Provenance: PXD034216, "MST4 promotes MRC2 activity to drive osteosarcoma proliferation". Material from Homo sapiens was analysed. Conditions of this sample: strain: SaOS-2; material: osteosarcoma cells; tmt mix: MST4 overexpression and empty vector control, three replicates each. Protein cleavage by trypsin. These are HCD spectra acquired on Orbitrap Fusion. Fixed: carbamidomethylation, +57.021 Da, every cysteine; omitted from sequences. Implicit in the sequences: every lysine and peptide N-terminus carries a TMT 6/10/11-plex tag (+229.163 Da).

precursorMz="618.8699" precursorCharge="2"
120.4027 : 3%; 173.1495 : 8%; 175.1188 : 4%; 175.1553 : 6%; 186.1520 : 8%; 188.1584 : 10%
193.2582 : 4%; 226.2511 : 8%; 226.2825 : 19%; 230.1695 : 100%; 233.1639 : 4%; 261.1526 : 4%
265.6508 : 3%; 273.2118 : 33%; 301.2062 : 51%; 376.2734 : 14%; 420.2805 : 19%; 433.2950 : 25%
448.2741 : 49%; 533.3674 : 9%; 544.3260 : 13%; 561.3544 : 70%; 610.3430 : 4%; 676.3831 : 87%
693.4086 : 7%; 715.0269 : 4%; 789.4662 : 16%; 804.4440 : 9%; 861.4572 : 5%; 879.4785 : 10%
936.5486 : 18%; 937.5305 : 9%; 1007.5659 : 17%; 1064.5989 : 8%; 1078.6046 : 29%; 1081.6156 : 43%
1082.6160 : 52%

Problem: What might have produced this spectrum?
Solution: AFIDQGK (confident)

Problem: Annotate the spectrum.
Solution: 230.17 cleaved tag; 676.38 b4; 561.35 b3; 301.21 b1; 448.27 b2; 273.21 a1; 433.30 y2; 420.28 a2; 789.47 y5; 376.27 y1; 544.33 y3-17; 804.44 b5; 533.37 a3; 861.46 b6